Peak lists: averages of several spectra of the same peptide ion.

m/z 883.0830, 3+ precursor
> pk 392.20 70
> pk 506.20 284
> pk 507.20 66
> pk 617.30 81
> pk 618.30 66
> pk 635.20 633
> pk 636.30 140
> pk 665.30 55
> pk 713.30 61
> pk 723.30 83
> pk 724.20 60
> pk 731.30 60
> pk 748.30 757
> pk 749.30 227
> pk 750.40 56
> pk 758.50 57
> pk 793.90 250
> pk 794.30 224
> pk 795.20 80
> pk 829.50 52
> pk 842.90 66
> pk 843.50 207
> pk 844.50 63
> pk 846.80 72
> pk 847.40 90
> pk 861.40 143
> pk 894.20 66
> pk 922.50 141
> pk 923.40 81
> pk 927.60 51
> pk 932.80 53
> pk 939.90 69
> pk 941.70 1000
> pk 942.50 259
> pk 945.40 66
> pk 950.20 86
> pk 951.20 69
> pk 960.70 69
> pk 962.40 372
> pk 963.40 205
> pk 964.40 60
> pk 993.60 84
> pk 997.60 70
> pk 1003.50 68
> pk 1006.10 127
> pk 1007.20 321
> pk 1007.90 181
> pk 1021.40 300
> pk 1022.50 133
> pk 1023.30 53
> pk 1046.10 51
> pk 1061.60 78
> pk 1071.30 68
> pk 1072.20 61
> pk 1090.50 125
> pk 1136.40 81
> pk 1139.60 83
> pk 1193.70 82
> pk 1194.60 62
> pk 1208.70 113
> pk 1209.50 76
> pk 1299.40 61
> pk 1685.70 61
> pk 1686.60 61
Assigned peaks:
- y_3, 392.20
- y_4, 506.20
- y_5, 635.20
- y_6, 748.30
- y_7, 861.40
- y_8, 962.40
- y_9, 1061.60
- y_16++, 927.60
- b_6, 723.30
- b_7, 794.30
- b_8, 922.50
- b_9, 1021.40
- b_10, 1136.40
- b_11, 1299.40
- b_13++, 758.50
- b_14++, 793.90
- b_15, 1685.70
- b_15++, 843.50
- b_17++, 950.20
- b_18++, 1007.20
- b_21++, 1208.70
- y_6-NH3, 731.30
- y_8-NH3, 945.40
- b_9-H2O, 1003.50
- b_17-H2O++, 941.70
- y_4 13C, 507.20
- y_5 13C, 636.30
- y_6 13C, 749.30
- b_7 13C, 795.20
- b_8 13C, 923.40
- y_8 13C, 963.40
- b_9 13C, 1022.50
- b_15 13C, 1686.60
Sequences that fit:
  FIEADFAQVDYTDAVTILENC(+57.02)GR, very strong, 99%
Molecular formula: C116H175N29O40S
From protein: Asparagine--tRNA ligase (asnS, P0A8M0)
Protein positions: 303-325

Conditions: Sampled organism(s): Escherichia coli. Fragmentation mode: CID. Fragments were measured at unit resolution, so match them within 0.5 m/z.